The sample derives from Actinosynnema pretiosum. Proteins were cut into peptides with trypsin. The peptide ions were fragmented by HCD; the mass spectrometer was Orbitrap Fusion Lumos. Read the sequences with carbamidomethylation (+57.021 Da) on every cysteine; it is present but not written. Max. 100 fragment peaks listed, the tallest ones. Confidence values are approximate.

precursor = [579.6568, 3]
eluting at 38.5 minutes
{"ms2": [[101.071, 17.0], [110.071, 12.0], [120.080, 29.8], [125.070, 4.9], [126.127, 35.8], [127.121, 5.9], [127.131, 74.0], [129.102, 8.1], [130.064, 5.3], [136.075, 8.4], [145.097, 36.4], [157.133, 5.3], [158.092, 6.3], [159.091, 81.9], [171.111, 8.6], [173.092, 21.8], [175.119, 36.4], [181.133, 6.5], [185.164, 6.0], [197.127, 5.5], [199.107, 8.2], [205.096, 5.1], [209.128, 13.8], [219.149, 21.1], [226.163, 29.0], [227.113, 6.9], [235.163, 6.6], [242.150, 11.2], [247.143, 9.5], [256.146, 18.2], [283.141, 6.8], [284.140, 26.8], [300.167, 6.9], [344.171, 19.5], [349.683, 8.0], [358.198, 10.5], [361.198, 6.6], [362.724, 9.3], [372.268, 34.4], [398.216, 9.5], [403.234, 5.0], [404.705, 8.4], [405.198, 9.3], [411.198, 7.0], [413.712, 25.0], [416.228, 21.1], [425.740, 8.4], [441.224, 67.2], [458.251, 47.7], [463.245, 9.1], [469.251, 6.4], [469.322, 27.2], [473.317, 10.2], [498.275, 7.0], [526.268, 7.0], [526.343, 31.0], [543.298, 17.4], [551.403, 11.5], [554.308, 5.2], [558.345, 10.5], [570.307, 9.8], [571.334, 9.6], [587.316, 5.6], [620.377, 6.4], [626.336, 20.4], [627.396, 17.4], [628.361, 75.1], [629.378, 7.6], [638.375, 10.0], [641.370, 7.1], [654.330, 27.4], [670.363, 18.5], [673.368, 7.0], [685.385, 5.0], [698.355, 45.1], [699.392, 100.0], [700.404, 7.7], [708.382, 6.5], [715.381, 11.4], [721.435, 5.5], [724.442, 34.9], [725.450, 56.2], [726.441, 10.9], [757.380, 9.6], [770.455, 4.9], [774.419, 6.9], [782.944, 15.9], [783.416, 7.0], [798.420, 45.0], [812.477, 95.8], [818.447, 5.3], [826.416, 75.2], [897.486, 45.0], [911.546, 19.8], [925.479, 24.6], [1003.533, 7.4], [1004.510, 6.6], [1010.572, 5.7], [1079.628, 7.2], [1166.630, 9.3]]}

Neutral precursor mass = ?
1735.949 Da [(m/z − 1.00728) × 3].

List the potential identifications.
* TASRPGQQVLAGLPWR | firm, 99%

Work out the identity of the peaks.
Q immonium	101.071
a2	145.097
y1-17	158.092
W immonium	159.091
int(GL)	171.111
b2	173.092
y1	175.119
int(LAG)	242.150
int(PW-28)	256.146
int(PGQ)	283.141
int(PW)	284.140
y2-17	344.171
b7^2	349.683
y2	361.198
b4-18	398.216
b8-18^2	404.705
b8-17^2	405.198
int(PGQQ)	411.198
b8^2	413.712
b4	416.228
y3-17	441.224
y3	458.251
b9^2	463.245
y4-17	554.308
y4	571.334
y5	628.361
a7	670.363
b7	698.355
y6	699.392
y14-17^2	774.419
y14^2	782.944
a8	798.420
y7	812.477
y15^2	818.447
b8	826.416
a9	897.486
y8	911.546
b9	925.479
b12	1166.630

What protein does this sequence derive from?
TIR domain-containing protein (KCV87_11985, A0AA45LAI1), residues 174 to 189.